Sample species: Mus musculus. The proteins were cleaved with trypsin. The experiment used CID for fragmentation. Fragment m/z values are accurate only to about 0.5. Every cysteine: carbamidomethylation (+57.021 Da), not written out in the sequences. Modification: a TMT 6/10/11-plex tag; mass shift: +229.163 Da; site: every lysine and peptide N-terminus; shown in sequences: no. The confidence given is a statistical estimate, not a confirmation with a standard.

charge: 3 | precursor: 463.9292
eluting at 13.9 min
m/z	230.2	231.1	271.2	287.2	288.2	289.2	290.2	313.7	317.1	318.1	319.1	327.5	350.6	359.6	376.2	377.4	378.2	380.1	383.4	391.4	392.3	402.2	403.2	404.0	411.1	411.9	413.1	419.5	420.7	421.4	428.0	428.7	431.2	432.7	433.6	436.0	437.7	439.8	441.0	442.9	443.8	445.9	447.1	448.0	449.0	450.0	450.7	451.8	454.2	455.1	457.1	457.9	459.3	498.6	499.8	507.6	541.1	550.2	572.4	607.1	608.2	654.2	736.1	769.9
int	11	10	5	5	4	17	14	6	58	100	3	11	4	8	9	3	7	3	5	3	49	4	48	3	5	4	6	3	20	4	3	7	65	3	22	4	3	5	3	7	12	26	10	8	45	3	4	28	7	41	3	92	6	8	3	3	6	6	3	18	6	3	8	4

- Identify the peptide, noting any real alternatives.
  SHSLEGSSK
Match probability: 95%

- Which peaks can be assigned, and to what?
  y1 at 376.2, y3 at 550.2, y4 at 607.1, y5 at 736.1, b1 at 317.1, b2 at 454.2, b3 at 541.1, b4 at 654.2, b4(2+) at 327.5, b5(2+) at 392.3, b6(2+) at 420.7, y5-18(2+) at 359.6, b7-18(2+) at 455.1, a1 at 289.2, precursor-18(3+) at 457.9, y4+i at 608.2

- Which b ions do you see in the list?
  b1, b2, b3, b4, b5 and b6.

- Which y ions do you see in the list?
  y1, y3, y4 and y5.